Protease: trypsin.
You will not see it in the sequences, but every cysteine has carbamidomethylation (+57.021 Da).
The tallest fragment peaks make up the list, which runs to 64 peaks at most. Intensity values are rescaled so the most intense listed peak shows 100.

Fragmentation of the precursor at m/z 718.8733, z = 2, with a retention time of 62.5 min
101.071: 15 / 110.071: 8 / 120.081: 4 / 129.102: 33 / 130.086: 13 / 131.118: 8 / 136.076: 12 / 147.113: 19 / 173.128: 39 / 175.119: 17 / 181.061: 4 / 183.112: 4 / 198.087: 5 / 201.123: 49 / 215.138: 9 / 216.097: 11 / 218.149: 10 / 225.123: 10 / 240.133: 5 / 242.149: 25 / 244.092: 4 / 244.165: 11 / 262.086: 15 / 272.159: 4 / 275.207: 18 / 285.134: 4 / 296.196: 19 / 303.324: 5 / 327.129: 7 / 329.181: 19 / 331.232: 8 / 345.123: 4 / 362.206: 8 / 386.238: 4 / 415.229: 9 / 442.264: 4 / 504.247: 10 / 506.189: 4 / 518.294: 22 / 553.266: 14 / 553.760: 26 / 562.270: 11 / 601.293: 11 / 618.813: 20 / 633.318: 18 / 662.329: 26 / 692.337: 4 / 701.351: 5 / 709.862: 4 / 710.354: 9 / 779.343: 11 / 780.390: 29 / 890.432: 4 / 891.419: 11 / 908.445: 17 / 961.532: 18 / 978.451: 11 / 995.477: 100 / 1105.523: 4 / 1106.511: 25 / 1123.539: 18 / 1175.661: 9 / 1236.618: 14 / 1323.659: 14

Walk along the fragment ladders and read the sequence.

The precursor has m/z 718.8733 and charge 2+, which gives a neutral mass of 1435.732 Da.

y ladder, starting at 19.018 for water plus a proton, read from the C-terminus:
y1 147.113: +128.095 = K
y2 275.207: +128.094 = K
y4 518.294: +243.087 = tentatively D + Q, or E + N, or G + W, order unknown
y5 633.318: +115.024 = D
y6 780.390: +147.072 = F
y7 908.445: +128.055 = Q
y8 995.477: +87.032 = S
y9 1123.539: +128.062 = Q
y10 1236.618: +113.079 = L/I
y11 1323.659: +87.041 = S
The gap from the last y ion to the whole peptide (MH+) is 113.08, which corresponds to L/I

We read the b series from the N-terminus, starting from a proton (1.007):
b2 201.123: +200.116 = tentatively L/I + S, or T + V, order unknown
b4 442.264: +241.141 = tentatively L/I + Q, order unknown

Result: LSLQSQFD[243.087]KK, incomplete where a mass is shown. L is written for L/I.

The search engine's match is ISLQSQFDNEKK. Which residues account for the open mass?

243.087 = NE (calculated 243.086)
The peptide's calculated mass is 1435.731 Da.

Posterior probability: 99%
Explained peaks: 995.477 (y8) | 201.123 (b2) | 173.128 (a2) | 129.102 (y1-H2O) | 780.390 (y6) | 662.329 (y11^2) | 553.760 (y9-NH3^2) | 242.149 (internal-LQ) | 1106.511 (y9-NH3) | 518.294 (y4) | 618.813 (y10^2) | 329.181 (internal-SLQ) | 296.196 (b3-H2O) | 147.113 (y1) | 633.318 (y5) | 275.207 (y2) | 1123.539 (y9) | 908.445 (y7) | 101.071 (immonium Q) | 1323.659 (y11) | 1236.618 (y10) | 553.266 (y9-H2O^2) | 130.086 (y1-NH3) | 216.097 (internal-QS) | 891.419 (y7-NH3) | 978.451 (y8-NH3) | 562.270 (y9^2) | 710.354 (parent-NH3^2) | 198.087 (internal-QS-H2O) | 709.862 (parent-H2O^2) | 442.264 (b4) | 506.189 (internal-FDNE) | 120.081 (immonium F) | 386.238 (y3-H2O) | 244.092 (internal-NE) | 1105.523 (y9-H2O) | 183.112 (b2-H2O) | 890.432 (y7-H2O)